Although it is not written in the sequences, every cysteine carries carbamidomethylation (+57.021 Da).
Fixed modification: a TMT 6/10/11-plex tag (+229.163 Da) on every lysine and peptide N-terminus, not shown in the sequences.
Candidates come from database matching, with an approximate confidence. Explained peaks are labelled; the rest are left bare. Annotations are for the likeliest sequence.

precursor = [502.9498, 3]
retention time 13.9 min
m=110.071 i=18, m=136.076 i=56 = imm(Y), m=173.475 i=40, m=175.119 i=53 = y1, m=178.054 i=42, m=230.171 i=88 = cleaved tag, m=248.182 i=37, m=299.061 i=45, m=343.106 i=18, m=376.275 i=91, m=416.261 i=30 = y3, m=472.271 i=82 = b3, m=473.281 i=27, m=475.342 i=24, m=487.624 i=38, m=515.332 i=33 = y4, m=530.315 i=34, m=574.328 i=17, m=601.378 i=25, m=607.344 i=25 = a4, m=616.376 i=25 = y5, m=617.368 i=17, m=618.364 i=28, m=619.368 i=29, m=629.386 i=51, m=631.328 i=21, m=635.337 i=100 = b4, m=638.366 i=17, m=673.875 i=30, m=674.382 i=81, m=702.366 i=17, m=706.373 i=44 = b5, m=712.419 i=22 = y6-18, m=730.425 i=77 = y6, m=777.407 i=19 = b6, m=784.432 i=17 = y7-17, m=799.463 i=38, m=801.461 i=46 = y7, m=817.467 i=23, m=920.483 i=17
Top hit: AGNYAANTVIQR
Confidence: 0.90
Molecular formula: C62[13C]4H108N19[15N]O20
Calculated mass: 1505.8153 Da
Share of listed intensity explained: 47%
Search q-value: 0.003
Protein: Adenosine kinase (CHLRE_03g204601v5, A0A2K3DZ72)
Organism: Chlamydomonas reinhardtii
Precursor neutral mass: 1505.828 Da

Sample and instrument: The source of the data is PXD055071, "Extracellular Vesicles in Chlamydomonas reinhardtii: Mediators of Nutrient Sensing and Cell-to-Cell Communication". Biological source: Chlamydomonas reinhardtii. Conditions of this sample: material: extracellular vesicles from culture medium. Proteins were cut into peptides with trypsin. Setup: Orbitrap Fusion, HCD.